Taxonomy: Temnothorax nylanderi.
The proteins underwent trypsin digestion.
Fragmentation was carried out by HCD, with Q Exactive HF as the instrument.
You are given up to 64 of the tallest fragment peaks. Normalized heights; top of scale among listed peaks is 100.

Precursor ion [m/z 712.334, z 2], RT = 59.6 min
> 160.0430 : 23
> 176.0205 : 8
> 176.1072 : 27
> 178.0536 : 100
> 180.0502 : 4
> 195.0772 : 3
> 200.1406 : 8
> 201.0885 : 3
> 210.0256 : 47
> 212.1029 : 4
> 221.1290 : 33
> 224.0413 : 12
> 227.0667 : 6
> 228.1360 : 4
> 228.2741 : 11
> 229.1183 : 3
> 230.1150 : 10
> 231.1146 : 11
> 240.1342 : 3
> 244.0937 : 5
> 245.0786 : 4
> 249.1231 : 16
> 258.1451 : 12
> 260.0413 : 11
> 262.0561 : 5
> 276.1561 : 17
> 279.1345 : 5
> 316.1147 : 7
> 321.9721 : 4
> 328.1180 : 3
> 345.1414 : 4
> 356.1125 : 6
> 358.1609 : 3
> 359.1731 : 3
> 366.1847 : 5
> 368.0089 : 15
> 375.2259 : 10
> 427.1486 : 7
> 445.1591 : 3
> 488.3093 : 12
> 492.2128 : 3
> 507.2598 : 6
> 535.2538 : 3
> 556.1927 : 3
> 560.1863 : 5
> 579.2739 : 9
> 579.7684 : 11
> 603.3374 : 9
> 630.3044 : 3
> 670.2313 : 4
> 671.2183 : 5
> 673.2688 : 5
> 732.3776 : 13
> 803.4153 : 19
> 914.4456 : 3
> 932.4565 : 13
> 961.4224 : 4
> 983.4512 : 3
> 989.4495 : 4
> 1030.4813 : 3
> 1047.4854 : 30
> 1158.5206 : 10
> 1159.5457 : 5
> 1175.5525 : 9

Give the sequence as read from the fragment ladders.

The uncharged mass of the precursor at m/z 712.334 (2+) is 1422.653 Da.

We read the y series from the C-terminus, starting from water plus a proton (19.018):
y2 276.1561: +257.1383 = a gap that may be E + K, or R + T (this step gives no order)
y3 375.2259: +99.0698 = V
y4 488.3093: +113.0834 = L/I
y5 603.3374: +115.0281 = D
y6 732.3776: +129.0402 = E
y7 803.4153: +71.0377 = A
y8 932.4565: +129.0412 = E
y9 1047.4854: +115.0289 = D
y10 1175.5525: +128.0671 = Q
The whole peptide (MH+) lies 248.11 above the last y ion, matching a gap that may be F + T (this step gives no order)

The b series goes from the N-terminus, and its starting value is a proton (1.007):
b2 249.1231: +248.1158 = a gap that may be F + T (this step gives no order)
b4 492.2128: +243.0897 = a gap that may be D + Q, or E + N, or G + W (this step gives no order)

Reading, N- to C-terminus: (248.1158 Da)QDEAEDLV(257.1383 Da) (unresolved stretches are given as masses). L stands for leucine or isoleucine, which have the same mass.

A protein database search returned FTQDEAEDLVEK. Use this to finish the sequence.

248.1158 Da is FT, whose residues add up to 248.116.
257.1383 Da is EK, whose residues add up to 257.138.
Its calculated mass is 1422.651 Da, and the precursor gives 1422.653.

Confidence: very strong, 99%
Peak identities:
* 221.1290 = a2
* 231.1146 = b2-H2O
* 249.1231 = b2
* 258.1451 = y2-H2O
* 276.1561 = y2
* 316.1147 = DEA internal
* 345.1414 = TQD internal
* 358.1609 = EDL internal
* 359.1731 = b3-H2O
* 375.2259 = y3
* 445.1591 = DEAE internal
* 488.3093 = y4
* 492.2128 = b4
* 579.2739 = y10-H2O++
* 579.7684 = y10-NH3++
* 603.3374 = y5
* 732.3776 = y6
* 803.4153 = y7
* 914.4456 = y8-H2O
* 932.4565 = y8
* 1047.4854 = y9
* 1158.5206 = y10-NH3
* 1175.5525 = y10